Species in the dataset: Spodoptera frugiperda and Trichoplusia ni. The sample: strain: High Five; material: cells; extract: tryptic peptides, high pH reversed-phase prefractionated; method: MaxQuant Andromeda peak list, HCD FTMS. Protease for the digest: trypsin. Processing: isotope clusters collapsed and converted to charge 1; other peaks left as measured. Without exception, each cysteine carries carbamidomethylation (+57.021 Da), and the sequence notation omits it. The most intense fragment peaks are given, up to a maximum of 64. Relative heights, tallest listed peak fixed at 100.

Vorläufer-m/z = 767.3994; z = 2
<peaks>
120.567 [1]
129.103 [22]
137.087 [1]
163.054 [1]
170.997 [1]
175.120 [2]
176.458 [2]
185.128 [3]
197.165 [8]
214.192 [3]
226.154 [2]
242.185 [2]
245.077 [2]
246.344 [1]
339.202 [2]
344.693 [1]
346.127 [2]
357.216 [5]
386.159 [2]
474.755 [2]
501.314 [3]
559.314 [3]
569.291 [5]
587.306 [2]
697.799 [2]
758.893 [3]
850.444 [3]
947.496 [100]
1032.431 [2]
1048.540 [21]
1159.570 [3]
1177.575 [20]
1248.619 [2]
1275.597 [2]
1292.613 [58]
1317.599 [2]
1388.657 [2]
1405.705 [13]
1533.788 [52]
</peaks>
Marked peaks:
mz,ion
175.120,y1
214.192,a2
242.185,b2
245.077,internal-DE
339.202,b3-18
346.127,internal-DET
357.216,b3
501.314,y4
569.291,b5-18
587.306,b5
758.893,precursor-17(2+)
850.444,y7
947.496,y8
1048.540,y9
1159.570,y10-18
1177.575,y10
1275.597,y11-17
1292.613,y11
1388.657,y12-17
1405.705,y12
1533.788,precursor
Candidate peptides:
#1 KIDETPGYENVIR, confident
Modifications: none
Formula: C67H108N18O23
Monoisotopic mass: 1532.7835 Da
Precursor error: +0.5 ppm